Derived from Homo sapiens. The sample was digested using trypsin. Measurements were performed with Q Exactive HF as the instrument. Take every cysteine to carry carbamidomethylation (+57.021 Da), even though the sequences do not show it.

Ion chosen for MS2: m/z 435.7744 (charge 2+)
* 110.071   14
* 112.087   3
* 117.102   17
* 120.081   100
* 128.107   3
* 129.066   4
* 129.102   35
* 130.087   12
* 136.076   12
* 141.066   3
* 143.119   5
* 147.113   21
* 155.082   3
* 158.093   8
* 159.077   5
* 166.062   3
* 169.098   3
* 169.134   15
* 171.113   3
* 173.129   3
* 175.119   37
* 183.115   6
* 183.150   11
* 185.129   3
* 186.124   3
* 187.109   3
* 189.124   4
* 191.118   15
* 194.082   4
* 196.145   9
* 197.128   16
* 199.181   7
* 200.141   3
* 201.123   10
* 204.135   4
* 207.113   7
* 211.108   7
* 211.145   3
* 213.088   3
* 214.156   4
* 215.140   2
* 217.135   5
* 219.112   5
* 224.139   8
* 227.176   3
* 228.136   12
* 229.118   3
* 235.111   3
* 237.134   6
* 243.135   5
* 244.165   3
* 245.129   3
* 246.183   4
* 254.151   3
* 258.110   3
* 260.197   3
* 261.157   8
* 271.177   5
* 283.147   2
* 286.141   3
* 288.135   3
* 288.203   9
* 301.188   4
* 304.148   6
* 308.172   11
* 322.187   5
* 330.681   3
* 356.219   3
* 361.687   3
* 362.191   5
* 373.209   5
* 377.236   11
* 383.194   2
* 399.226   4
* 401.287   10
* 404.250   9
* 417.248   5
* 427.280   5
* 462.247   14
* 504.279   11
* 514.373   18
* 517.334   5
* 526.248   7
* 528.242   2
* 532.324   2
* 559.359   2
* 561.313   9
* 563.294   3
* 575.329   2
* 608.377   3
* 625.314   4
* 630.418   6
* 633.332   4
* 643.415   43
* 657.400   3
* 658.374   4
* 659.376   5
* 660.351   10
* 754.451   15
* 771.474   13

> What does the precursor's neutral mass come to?
869.534 Da = 2 × (m/z − 1.00728).

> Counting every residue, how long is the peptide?
A total of 7 residues.

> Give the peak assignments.
112.087	R-NH3 immonium
158.093	y1-NH3
175.119	y1
200.141	a2
211.108	b2-NH3
228.136	b2
271.177	y2-NH3
288.203	y2
356.219	ELL internal
377.236	y6-H2O++
401.287	y3
514.373	y4
643.415	y5
754.451	y6-NH3
771.474	y6

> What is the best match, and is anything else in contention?
VQELLLR (firm)

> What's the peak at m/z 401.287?
For m/z 401.287, the assignment is y3: the last 3 residues (LLR), charge 1+.

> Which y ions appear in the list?
y1, y2, y3, y4, y5 and y6.